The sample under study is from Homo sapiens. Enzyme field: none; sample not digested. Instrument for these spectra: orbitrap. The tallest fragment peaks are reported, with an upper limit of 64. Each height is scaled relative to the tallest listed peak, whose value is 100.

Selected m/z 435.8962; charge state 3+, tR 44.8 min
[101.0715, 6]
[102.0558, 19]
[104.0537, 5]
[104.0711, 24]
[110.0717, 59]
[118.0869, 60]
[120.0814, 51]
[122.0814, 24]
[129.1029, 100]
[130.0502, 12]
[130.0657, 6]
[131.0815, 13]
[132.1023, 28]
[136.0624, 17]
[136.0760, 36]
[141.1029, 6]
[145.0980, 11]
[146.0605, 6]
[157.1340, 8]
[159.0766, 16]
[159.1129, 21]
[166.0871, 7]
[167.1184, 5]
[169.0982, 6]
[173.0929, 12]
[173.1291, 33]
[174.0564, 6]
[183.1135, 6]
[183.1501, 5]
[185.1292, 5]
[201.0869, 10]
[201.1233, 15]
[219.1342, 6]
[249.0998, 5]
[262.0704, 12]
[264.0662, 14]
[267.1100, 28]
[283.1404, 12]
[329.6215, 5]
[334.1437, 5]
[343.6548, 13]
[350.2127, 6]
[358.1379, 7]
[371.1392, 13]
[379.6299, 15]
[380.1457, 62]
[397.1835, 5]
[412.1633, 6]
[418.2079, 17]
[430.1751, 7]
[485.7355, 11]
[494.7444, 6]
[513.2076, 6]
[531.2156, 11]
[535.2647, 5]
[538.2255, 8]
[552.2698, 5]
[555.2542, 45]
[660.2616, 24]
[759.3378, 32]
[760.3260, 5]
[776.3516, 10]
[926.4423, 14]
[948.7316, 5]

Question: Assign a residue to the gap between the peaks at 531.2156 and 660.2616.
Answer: For a gap of 129.0460, the match is glutamate (E), with residue mass 129.0426.

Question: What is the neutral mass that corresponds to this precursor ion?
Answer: The calculation (m/z − 1.00728) × 3 returns 1304.667 Da.

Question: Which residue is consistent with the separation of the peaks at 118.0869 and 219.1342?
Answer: The gap comes to 101.0473. The residue that fits is threonine (T), residue mass 101.0477.

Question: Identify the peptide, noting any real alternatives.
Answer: HEYTEVKTVTV
Match probability: 0.99

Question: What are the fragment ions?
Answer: 102.06 [imm E], 110.07 [imm H], 118.09 [y1], 136.08 [imm Y], 201.12 [y2-18], 219.13 [y2], 249.10 [b2-18], 267.11 [b2], 412.16 [b3-18], 430.18 [b3], 485.74 [b8-18^2+], 494.74 [b8^2+], 513.21 [b4-18], 531.22 [b4], 535.26 [b9-18^2+], 660.26 [b5], 759.34 [b6]